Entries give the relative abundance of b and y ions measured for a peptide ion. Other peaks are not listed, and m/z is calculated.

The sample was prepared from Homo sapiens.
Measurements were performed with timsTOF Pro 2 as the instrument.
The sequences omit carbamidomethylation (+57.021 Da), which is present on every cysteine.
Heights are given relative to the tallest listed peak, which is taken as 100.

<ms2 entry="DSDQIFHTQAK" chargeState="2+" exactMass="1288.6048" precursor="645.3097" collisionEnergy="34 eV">
<mass_to_charge>203.066 218.150 318.093 346.208 446.152 447.256 559.236 584.315 706.304 731.383 843.363 844.468 972.526 1072.469 1087.553 1143.506</mass_to_charge>
<y>52 29 21 11 34 42 51 100 33 70 9 29 26 49 10 28</y>
<ann>"b2" "y2" "b3" "y3" "b4" "y4" "b5" "y5" "b6" "y6" "b7" "y7" "y8" "b9" "y9" "b10"</ann>
</ms2>

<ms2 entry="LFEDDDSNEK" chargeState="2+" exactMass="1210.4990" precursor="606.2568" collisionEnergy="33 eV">
<mass_to_charge>261.160 276.155 390.198 390.202 477.230 505.229 592.257 707.284 822.311 822.315 936.358 951.354 1098.422</mass_to_charge>
<y>41 75 35 99 68 90 55 34 32 30 61 100 48</y>
<ann>"b2" "y2" "y3" "b3" "y4" "b4" "y5" "y6" "y7" "b7" "b8" "y8" "y9"</ann>
</ms2>

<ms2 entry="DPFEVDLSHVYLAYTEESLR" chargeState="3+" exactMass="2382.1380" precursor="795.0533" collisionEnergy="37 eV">
<mass_to_charge>360.155 489.198 588.266 734.368 897.431 898.447 968.468 1012.502</mass_to_charge>
<y>19 83 70 100 39 48 41 44</y>
<ann>"b3" "b4" "b5" "y6" "y7" "y15 2+" "y8" "y17 2+"</ann>
</ms2>